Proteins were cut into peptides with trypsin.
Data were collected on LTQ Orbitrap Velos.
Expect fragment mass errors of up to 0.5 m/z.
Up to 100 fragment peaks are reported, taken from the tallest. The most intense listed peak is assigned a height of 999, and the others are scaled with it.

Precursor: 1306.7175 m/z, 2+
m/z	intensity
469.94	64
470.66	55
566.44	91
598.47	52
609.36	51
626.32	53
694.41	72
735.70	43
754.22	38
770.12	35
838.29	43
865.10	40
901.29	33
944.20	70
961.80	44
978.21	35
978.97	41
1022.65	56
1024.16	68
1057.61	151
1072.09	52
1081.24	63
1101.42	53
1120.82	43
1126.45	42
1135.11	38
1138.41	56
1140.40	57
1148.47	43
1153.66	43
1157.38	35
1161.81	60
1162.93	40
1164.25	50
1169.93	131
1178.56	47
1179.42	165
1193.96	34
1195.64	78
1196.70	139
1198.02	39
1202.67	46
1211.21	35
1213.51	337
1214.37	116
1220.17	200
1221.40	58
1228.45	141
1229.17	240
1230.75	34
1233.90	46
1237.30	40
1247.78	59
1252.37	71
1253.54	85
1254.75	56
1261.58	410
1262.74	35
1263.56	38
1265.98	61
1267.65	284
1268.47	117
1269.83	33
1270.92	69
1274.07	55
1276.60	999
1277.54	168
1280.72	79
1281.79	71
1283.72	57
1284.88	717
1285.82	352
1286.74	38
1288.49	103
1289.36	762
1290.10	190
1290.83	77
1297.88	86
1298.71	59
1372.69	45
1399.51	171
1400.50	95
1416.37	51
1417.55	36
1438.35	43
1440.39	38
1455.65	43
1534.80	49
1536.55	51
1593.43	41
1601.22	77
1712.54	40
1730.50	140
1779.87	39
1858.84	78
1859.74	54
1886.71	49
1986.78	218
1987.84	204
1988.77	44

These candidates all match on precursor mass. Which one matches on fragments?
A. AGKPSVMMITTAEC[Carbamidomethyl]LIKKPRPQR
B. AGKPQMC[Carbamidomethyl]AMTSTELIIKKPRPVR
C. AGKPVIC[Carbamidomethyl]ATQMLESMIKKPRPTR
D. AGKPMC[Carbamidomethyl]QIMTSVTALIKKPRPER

The answer is AGKPVIC[Carbamidomethyl]ATQMLESMIKKPRPTR, option C. Matching the b and y ions to the spectrum gives 3 for A, 7 for B, 17 for C and 2 for D.

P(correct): 99%
What each peak is: 626.32 (y5), 754.22 (y6), 1126.45 (y9), 1213.51 (y10), 1455.65 (y12), 1886.71 (y16), 1178.56 (y20^2+), 566.44 (b6), 1157.38 (b11), 1399.51 (b13), 1730.50 (b16), 1858.84 (b17), 1986.78 (b18), 1196.70 (y10-17), 1140.40 (b11-17), 1252.37 (b12-18), 1253.54 (b12-17), 1712.54 (b16-18), 1214.37 (y10 iso1), 1400.50 (b13 iso1), 1859.74 (b17 iso1), 1987.84 (b18 iso1)